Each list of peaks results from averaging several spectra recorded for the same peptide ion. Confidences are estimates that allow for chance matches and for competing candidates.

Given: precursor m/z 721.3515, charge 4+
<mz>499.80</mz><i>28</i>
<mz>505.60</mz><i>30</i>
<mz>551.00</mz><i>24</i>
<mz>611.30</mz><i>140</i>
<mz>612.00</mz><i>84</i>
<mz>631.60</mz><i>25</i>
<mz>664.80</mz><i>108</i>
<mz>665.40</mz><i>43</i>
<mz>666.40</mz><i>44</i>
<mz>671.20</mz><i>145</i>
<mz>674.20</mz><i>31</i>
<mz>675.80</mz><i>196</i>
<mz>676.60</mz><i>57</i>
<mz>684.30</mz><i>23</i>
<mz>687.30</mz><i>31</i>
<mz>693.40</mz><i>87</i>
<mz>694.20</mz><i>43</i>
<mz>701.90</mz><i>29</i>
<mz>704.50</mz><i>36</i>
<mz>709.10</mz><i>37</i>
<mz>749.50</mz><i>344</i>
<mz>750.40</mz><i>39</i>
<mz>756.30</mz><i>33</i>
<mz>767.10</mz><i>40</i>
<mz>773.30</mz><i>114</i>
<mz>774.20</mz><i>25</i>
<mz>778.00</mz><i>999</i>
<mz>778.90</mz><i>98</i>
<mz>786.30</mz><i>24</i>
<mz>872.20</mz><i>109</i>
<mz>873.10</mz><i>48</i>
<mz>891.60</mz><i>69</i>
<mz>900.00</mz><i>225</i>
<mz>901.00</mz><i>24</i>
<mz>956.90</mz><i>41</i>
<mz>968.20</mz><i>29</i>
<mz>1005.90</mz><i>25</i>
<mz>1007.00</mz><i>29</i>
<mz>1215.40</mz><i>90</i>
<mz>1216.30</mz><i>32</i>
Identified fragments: 611.30 -> y_11++; 675.80 -> y_12++ +E; 749.50 -> y_13++ +F; 778.00 -> y_14++ +G; 1005.90 -> y_18++; 671.20 -> y_18+++; 900.00 -> y_24+++; 674.20 -> b_6; 773.30 -> b_7 +V; 872.20 -> b_8 +V; 1215.40 -> b_11 +VED; 693.40 -> b_13++ +LG; 756.30 -> b_7-NH3; 684.30 -> b_13-H2O++; 774.20 -> b_7 iso1; 873.10 -> b_8 iso1; 1216.30 -> b_11 iso1
Shortlist:
1. ANPEDFVVVEDLGFEPDGEGEHILVR - 0.99
Modified residues: none
Formula: C128H192N32O44
Theoretical neutral mass: 2881.3770 Da
Matched intensity: 73%
Backbone bonds with an ion: 9 of 25
Source protein: tRNA pseudouridine synthase D (truD, Q57261)
Residues the ladder does not order: A1-N2, P3-F6, V9-D11, P16-R26

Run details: The sample material stems from Escherichia coli. The peptide ions were fragmented by CID. Fragment tolerance: 0.5 m/z.